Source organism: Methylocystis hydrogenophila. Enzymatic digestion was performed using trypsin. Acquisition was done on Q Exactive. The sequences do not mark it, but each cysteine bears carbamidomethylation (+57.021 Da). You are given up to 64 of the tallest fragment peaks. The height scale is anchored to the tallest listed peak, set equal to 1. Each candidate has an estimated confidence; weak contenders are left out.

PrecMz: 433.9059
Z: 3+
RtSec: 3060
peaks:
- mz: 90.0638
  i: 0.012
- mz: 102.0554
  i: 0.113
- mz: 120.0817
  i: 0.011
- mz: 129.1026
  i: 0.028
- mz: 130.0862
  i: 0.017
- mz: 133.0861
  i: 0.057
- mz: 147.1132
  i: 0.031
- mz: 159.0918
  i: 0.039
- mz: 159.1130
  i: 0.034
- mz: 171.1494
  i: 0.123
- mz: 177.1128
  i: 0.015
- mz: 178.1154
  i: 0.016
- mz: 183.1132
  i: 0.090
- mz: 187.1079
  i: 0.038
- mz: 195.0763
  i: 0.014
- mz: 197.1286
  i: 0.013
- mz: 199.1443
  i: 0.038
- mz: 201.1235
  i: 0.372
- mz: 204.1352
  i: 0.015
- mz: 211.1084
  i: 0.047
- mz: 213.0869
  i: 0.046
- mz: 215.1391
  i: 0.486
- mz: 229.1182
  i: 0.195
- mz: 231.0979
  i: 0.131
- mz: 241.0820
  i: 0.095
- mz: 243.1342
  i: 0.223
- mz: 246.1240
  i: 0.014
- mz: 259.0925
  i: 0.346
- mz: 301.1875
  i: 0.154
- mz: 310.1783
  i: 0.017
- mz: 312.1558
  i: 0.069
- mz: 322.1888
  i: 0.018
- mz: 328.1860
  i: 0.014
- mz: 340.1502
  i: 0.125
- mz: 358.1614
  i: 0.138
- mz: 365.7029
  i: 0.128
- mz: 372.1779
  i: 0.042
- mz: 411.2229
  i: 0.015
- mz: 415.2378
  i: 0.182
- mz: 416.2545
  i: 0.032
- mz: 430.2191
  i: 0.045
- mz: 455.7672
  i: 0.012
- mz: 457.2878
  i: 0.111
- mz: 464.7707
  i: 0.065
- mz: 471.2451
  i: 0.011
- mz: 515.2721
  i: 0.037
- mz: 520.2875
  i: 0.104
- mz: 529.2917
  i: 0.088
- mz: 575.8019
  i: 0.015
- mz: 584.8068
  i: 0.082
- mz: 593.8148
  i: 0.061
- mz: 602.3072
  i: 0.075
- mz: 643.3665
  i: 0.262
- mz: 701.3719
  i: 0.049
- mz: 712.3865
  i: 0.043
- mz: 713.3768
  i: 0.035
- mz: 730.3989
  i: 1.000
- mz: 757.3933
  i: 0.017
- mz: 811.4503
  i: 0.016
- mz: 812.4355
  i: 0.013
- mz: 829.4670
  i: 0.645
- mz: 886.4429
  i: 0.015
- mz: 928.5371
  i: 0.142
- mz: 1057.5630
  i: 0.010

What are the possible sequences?
IEEVVSWRPGK (prob. 99%)

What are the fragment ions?
m/z 102.0554: imm(E)
m/z 129.1026: y1-H2O
m/z 130.0862: y1-NH3
m/z 147.1132: y1
m/z 159.0918: imm(W)
m/z 171.1494: int VV-CO
m/z 187.1079: y2-NH3
m/z 199.1443: int VV
m/z 201.1235: int EV-CO
m/z 204.1352: y2
m/z 211.1084: int EV-H2O
m/z 215.1391: a2
m/z 229.1182: int EV
m/z 231.0979: int EE-CO
m/z 241.0820: int EE-H2O
m/z 243.1342: b2
m/z 259.0925: int EE
m/z 301.1875: y3
m/z 310.1783: int EVV-H2O
m/z 322.1888: y5++
m/z 328.1860: int EVV
m/z 340.1502: int EEV-H2O
m/z 358.1614: int EEV
m/z 365.7029: y6++
m/z 372.1779: b3
m/z 415.2378: y7++
m/z 430.2191: int SWR
m/z 455.7672: y8-H2O++
m/z 457.2878: y4
m/z 464.7707: y8++
m/z 471.2451: b4
m/z 520.2875: y9-H2O++
m/z 529.2917: y9++
m/z 584.8068: y10-H2O++
m/z 593.8148: y10++
m/z 643.3665: y5
m/z 712.3865: y6-H2O
m/z 713.3768: y6-NH3
m/z 730.3989: y6
m/z 811.4503: y7-H2O
m/z 812.4355: y7-NH3
m/z 829.4670: y7
m/z 928.5371: y8

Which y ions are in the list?
y1, y2, y3, y4, y5, y6, y7, y8, y9 and y10.

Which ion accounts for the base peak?
m/z 730.3989, ion y6, the last 6 residues (SWRPGK), charge 1+.

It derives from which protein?
4a-hydroxytetrahydrobiopterin dehydratase (EHO51_01960, A0A3G8M384, Methylocystis rosea), residues 93 to 103.